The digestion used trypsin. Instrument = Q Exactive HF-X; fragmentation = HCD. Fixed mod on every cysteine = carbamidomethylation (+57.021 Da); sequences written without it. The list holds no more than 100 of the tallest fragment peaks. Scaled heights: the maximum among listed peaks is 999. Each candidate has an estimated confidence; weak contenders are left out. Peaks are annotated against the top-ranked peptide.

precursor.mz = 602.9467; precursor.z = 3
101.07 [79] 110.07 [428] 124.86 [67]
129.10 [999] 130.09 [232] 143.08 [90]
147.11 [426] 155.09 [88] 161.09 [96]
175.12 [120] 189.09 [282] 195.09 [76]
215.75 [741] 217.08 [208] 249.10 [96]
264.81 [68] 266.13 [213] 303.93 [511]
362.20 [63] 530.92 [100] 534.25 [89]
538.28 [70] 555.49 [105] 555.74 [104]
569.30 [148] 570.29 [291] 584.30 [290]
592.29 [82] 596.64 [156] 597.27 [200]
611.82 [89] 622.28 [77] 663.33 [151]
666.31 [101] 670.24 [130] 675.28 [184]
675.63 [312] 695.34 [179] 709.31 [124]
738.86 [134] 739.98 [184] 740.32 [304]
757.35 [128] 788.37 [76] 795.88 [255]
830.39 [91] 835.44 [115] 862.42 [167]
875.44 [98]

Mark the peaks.
147.11 = y_1 +K; 362.20 = y_3 +SQ; 592.29 = y_5 +TE; 663.33 = y_6 +A; 862.42 = y_8 +AQ; 569.30 = y_10²⁺ +FK; 695.34 = y_12²⁺ +HD; 738.86 = y_13²⁺ +S; 795.88 = y_14²⁺ +N; 530.92 = y_14³⁺; 217.08 = b_2 +SE; 670.24 = b_6; 129.10 = y_1-H2O; 130.09 = y_1-NH3; 189.09 = a_2; 597.27 = prec-NH3³⁺; 101.07 = imm. Q; 110.07 = imm. H

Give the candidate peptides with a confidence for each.
SENSHDFKAQATESQK
ID confidence: secure
Not ruled out: none in contention